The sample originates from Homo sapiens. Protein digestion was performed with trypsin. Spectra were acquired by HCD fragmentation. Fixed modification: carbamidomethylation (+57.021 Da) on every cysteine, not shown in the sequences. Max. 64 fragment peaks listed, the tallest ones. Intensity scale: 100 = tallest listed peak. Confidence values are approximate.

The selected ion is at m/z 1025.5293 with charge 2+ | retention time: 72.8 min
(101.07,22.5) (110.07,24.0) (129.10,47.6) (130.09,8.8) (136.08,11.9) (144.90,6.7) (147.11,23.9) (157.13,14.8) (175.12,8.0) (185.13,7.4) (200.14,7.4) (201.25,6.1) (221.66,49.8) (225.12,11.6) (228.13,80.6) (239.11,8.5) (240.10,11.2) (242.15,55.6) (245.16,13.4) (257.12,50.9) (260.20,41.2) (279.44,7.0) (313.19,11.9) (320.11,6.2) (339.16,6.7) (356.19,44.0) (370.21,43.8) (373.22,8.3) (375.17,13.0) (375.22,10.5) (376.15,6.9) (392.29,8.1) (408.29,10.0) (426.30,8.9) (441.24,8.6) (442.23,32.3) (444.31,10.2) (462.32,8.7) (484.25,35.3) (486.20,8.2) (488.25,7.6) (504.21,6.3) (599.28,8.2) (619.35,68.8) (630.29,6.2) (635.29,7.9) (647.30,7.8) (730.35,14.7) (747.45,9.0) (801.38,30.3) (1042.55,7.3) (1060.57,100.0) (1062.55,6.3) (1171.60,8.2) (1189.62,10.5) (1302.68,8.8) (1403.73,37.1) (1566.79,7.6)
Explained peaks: y(1) 147.11, y(2) 260.20, y(3) 375.22, y(5) 619.35, y(6) 747.45, y(9) 1060.57, y(10) 1189.62, y(11) 1302.68, y(12) 1403.73, y(13) 1566.79, b(2) 228.13, b(3) 356.19, b(4) 484.25, b(5) 647.30, y(1)-H2O 129.10, y(1)-NH3 130.09, y(9)-H2O 1042.55, y(10)-H2O 1171.60, b(3)-NH3 339.16, b(5)-NH3 630.29, b(6)-H2O 730.35, a(2) 200.14, internal LQ 242.15, internal QQ 257.12, internal LQQ 370.21, internal PSEK 442.23, internal KPFD 488.25, immonium Q 101.07, immonium Y 136.08
Best match: (carb)-ALQQYTLEPSEKPFDLK
Confidence: 99%
Alternatives: none close
Chemical formula: C93H144N22O30 | Calculated monoisotopic mass: 2049.0419 Da | Intensity explained: 71% | Bond coverage: 12 of 16 | Protein: Coatomer subunit gamma-1 (COPG1, Q9Y678) | Residues: 561-577 | Measured neutral mass: 2049.044 Da | Residues the ladder does not order: A1-L2, P9-E11, P13-F14